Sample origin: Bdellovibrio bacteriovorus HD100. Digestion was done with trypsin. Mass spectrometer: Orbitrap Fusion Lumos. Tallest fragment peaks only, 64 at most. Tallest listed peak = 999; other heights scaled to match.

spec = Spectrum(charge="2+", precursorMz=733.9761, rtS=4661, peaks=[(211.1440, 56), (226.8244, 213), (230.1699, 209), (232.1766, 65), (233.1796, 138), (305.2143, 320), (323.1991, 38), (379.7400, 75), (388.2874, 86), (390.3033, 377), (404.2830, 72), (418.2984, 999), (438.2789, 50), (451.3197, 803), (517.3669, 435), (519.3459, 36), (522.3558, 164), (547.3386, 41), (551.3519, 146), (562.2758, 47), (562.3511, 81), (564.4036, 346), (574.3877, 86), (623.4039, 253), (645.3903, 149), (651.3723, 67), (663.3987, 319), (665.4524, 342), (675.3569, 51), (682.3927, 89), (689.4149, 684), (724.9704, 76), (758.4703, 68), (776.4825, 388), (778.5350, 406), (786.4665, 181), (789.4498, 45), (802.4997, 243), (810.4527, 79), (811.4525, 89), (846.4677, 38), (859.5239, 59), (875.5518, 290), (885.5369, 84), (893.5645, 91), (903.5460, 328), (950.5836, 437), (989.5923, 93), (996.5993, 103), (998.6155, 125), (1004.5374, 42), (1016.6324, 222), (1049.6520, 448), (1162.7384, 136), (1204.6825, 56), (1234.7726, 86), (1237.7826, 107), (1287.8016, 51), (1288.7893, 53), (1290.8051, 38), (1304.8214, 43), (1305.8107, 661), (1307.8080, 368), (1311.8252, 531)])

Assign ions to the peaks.
305.2143 is whole tag, 390.3033 is a1, 418.2984 is b1, 438.2789 is y5-H2O^2+, 451.3197 is y1, 517.3669 is b2, 564.4036 is y2, 574.3877 is b3, 665.4524 is y3, 689.4149 is b4, 724.9704 is precursor-H2O^2+, 778.5350 is y4, 802.4997 is b5, 875.5518 is y5-H2O, 885.5369 is b6-H2O, 893.5645 is y5, 903.5460 is b6, 950.5836 is y6, 998.6155 is b7-H2O, 1016.6324 is b7, 1049.6520 is y7

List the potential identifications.
(tmtpro)-IVGDLTLK(tmtpro) (prob. 0.95)
Another precursor seems to contribute: (tmtpro)-SGLTIVNTNPLYTAK(tmtpro)/3 at m/z 734.10, with 522.3558 is y2, 562.3511 is b3, 623.4039 is y3, 663.3987 is b4, 776.4825 is b5, 786.4665 is y4, 989.5923 is b7, 996.5993 is y6, 1204.6825 is b9